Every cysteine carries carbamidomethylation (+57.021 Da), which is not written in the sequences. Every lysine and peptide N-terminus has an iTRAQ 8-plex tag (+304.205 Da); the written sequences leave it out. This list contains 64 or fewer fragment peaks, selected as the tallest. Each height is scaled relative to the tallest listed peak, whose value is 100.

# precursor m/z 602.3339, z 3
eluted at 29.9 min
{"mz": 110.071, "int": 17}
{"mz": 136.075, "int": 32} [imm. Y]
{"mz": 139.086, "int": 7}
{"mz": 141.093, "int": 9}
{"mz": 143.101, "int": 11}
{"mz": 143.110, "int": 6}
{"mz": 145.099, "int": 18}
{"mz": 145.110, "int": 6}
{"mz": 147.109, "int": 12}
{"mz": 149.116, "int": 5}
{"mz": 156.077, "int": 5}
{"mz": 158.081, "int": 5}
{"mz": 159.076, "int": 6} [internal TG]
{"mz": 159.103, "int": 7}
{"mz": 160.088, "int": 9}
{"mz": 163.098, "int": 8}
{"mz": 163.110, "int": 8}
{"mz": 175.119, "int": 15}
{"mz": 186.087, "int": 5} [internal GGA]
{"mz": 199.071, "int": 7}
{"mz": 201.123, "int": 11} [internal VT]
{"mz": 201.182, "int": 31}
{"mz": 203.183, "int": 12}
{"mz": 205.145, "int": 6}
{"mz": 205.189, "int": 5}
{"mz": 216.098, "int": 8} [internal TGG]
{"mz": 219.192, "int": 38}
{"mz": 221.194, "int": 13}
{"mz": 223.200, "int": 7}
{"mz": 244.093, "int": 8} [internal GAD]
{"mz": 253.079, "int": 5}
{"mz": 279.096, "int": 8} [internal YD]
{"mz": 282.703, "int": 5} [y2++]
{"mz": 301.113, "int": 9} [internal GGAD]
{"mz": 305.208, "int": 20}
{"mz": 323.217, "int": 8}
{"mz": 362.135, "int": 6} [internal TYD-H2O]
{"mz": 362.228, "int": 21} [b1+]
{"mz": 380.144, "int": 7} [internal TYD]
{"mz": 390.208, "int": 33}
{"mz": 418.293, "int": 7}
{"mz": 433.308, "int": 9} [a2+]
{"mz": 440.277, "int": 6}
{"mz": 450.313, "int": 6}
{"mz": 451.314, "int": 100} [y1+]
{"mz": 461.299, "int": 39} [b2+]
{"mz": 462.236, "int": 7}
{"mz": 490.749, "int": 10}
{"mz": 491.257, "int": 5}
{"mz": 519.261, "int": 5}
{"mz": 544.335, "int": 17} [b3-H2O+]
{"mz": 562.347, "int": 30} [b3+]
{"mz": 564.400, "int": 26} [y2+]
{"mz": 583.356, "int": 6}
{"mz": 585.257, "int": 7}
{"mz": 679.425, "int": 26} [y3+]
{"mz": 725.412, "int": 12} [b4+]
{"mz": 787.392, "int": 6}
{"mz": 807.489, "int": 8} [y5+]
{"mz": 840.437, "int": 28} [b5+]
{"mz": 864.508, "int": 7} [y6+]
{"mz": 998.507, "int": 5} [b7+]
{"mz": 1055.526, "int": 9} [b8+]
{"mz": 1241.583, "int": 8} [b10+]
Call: GVTYDTGGADIK, secure, 99%
Mods: only the fixed ones
Chemical formula: C65[13C]14H129N19[15N]2O26
Share of listed intensity explained: 53%
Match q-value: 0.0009
Protein match: Putative aminopeptidase W07G4.4 (C7M84_016655, A0A3R7M2D5)
Position in protein: 174-185
Species: Penaeus vannamei

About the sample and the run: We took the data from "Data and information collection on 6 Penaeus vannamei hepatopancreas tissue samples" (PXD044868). Sample from Penaeus vannamei. Conditions of this sample: material: hepatopancreas; treatment: white spot syndrome virus infection; time: 12 h post infection. Proteolysis: trypsin. Data were collected on Q Exactive HF.